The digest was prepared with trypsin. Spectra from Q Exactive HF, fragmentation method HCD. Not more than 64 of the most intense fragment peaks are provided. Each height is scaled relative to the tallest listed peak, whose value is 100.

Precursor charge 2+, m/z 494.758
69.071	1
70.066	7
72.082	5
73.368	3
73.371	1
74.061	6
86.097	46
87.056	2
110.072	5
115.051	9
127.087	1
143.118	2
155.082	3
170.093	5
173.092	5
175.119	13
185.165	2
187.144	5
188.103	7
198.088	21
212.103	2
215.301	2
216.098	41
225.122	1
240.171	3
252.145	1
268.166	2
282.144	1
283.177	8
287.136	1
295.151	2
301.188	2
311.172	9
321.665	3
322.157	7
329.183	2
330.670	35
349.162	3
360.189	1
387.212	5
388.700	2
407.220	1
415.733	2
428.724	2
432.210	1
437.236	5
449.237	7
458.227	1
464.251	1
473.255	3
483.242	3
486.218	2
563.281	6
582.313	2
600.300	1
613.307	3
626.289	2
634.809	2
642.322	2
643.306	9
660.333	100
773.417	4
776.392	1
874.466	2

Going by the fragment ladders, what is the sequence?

Precursor record: m/z 494.758 | charge 2+ | neutral mass 987.501 Da.

y ladder, read from the C-terminal end, beginning with water plus a proton (19.018):
y1 175.119: +156.101 = R
y3 449.237: +274.118 = maybe H + H
y4 563.281: +114.044 = N
y5 660.333: +97.052 = P
y6 773.417: +113.084 = L/I
y7 874.466: +101.049 = T
From: last y ion; to: whole peptide (MH+); difference: 114.04 = maybe N, or G + G

b series (read from the N-terminus; start 1.007, a proton):
b(n) 115.051: +114.044 = maybe N, or G + G
b(n) 216.098: +101.047 = T
b(n) 329.183: +113.085 = L/I

Partial sequence: [114.044]TLPN[274.118]R. Any L could be I.

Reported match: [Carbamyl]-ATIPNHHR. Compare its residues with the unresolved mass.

[Carbamyl]-A weighs 114.043, for the gap of 114.044.
HH weighs 274.118, for the gap of 274.118.
The peptide's calculated mass is 987.500 Da.

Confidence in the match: 85%
Identified fragments: imm(P) (70.07), imm(T) (74.06), imm(L/I) (86.10), a1 (87.06), imm(H) (110.07), b1 (115.05), y1 (175.12), a2 (188.10), b2-H2O (198.09), int(PN) (212.10), b2 (216.10), y4++ (282.14), y2-NH3 (295.15), a3 (301.19), b3-H2O (311.17), y5-NH3++ (322.16), b3 (329.18), y5++ (330.67), int(PNH) (349.16), y6++ (387.21), y3-NH3 (432.21), y3 (449.24), int(PNHH) (486.22), y4 (563.28), y5-NH3 (643.31), y5 (660.33), y6 (773.42), y7 (874.47)